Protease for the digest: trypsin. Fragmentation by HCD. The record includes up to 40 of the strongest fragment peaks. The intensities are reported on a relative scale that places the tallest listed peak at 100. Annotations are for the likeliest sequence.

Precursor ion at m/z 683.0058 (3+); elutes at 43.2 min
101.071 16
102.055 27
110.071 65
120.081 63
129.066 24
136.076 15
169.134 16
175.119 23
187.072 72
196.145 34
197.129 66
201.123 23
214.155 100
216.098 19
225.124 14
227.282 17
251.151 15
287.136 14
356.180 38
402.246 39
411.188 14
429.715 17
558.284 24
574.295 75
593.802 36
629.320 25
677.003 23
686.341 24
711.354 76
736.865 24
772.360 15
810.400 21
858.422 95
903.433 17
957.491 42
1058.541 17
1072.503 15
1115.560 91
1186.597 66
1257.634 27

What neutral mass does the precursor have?
2045.996 Da, obtained as 3 × (m/z − 1.00728).

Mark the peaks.
175.119 [y1]; 402.246 [y3]; 574.295 [y5]; 711.354 [y6]; 356.180 [y6++]; 858.422 [y7]; 429.715 [y7++]; 957.491 [y8]; 1058.541 [y9]; 1115.560 [y10]; 558.284 [y10++]; 1186.597 [y11]; 593.802 [y11++]; 1257.634 [y12]; 629.320 [y12++]; 686.341 [y13++]; 736.865 [y14++]; 810.400 [y15++]; 903.433 [y17++]; 225.124 [b2-NH3]; 411.188 [b4-NH3]; 772.360 [b7-H2O]; 1072.503 [b11-H2O]; 101.071 [a1]; 214.155 [a2]; 677.003 [precursor-H2O+++]; 129.066 [internal-AG]; 187.072 [internal-GE]; 201.123 [internal-TV]; 216.098 [internal-TN]; 287.136 [internal-TNA]; 102.055 [E immonium]; 110.071 [H immonium]; 120.081 [F immonium]

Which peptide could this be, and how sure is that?
QIGEFTNAAGTVFHGDINR
Probability correct: 99%